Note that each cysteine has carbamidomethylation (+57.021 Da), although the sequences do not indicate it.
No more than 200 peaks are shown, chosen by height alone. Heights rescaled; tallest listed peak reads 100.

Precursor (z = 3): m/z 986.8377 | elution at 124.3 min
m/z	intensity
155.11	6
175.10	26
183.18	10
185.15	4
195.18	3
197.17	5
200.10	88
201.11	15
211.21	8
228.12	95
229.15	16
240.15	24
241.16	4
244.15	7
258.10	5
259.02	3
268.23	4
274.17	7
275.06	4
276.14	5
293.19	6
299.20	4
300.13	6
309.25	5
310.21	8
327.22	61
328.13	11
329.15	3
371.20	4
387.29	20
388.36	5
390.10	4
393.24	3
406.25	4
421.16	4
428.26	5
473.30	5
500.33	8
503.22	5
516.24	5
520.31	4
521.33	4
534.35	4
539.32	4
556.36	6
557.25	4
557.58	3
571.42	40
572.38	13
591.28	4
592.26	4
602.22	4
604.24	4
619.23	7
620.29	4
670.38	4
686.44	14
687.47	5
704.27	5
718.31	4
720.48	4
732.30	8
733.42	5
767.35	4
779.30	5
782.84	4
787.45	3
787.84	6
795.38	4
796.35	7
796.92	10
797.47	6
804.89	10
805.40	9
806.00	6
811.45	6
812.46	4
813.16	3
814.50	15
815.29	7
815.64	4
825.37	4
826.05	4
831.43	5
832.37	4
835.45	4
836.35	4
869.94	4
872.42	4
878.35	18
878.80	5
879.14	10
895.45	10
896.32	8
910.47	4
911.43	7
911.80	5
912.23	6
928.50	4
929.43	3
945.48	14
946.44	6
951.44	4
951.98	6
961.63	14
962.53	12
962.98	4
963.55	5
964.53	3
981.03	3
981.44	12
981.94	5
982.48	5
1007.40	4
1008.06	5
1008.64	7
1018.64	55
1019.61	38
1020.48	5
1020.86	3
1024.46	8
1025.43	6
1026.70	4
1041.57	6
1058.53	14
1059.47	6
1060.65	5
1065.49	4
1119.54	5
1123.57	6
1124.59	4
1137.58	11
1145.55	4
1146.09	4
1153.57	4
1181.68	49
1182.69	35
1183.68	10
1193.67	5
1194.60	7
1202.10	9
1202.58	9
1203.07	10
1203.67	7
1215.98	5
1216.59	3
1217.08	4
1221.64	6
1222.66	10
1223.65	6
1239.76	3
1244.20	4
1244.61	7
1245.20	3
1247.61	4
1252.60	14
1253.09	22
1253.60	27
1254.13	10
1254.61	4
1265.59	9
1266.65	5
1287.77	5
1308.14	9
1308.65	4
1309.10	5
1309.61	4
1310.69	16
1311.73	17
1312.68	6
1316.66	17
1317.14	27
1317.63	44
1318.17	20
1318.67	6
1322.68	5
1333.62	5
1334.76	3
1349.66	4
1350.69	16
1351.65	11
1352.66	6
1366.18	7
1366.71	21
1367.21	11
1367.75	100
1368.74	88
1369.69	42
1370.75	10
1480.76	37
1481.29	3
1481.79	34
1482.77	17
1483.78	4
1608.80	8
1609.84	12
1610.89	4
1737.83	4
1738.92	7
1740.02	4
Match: NLVKTNCDLYEKLGEYGFQN(+0.98)AILVR [confident]
PTMs: deamidation on N20; Chemical formula: C132H208N34O41S; Mass error: -1.5 ppm; Bonds covered: 22 of 24; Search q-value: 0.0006; From protein: Albumin (Alb, P07724); Location: 410-434; Protein's organism: Mus musculus; Measured neutral mass: 2957.491 Da
Peak identities: [(175.10, "y1"), (200.10, "a2"), (211.21, "b2-NH3"), (228.12, "b2"), (274.17, "y2"), (299.20, "a3"), (309.25, "b3-H2O"), (310.21, "b3-NH3"), (327.22, "b3"), (387.29, "y3"), (388.36, "y3 iso1"), (500.33, "y4"), (539.32, "b5-NH3"), (556.36, "b5"), (571.42, "y5"), (572.38, "y5 iso1"), (670.38, "b6"), (686.44, "y6"), (687.47, "y6 iso1"), (804.89, "y14(2+)"), (814.50, "y7"), (878.35, "y22(3+)"), (945.48, "b8"), (946.44, "b8 iso1"), (961.63, "y8"), (1018.64, "y9"), (1019.61, "y9 iso1"), (1041.57, "b9-NH3"), (1058.53, "b9"), (1059.47, "b9 iso1"), (1181.68, "y10"), (1182.69, "y10 iso1"), (1194.60, "b20(2+)"), (1202.58, "y20(2+)"), (1221.64, "b10"), (1253.09, "y21(2+)"), (1308.14, "y22-NH3(2+) or y22-H2O(2+)"), (1310.69, "y11"), (1317.14, "y22(2+)"), (1350.69, "b11"), (1351.65, "b11 iso1"), (1366.18, "y23(2+)"), (1367.75, "y12"), (1368.74, "y12 iso1"), (1480.76, "y13"), (1608.80, "y14")]

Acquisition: The specimen is from Mus musculus. The proteins underwent trypsin digestion. Fragments were measured at unit resolution, so match them within 0.5 m/z.